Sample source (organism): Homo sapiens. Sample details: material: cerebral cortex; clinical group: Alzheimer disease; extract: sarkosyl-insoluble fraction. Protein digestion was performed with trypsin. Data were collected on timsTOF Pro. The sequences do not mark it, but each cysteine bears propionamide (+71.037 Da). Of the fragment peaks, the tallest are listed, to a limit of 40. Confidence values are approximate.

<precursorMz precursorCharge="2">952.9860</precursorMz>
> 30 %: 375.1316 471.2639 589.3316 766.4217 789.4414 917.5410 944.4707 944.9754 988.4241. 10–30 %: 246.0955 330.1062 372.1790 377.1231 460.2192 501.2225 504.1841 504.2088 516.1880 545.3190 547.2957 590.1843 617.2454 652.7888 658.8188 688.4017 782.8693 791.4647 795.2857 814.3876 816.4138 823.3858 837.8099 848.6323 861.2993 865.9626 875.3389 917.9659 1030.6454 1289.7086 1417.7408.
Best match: CAELEEELKTVTNNLK - firm, 99%
Theoretical neutral mass: 1903.9561 Da; Precursor error: +0.7 ppm; Source protein: Tropomyosin alpha-1 chain (TPM1, P09493); Protein positions: 190-205
Ions assigned:
375.1316: b3
944.9754: prec-NH3 2+ isotope
589.3316: y5
789.4414: y7
917.5410: y8
944.4707: prec-NH3 2+
988.4241: b8
471.2639: y4-NH3
875.3389: b7
688.4017: y6
1417.7408: y12
658.8188: b11 2+
814.3876: b14-H2O 2+
246.0955: b2
1030.6454: y9
823.3858: b14 2+
865.9626: y15 2+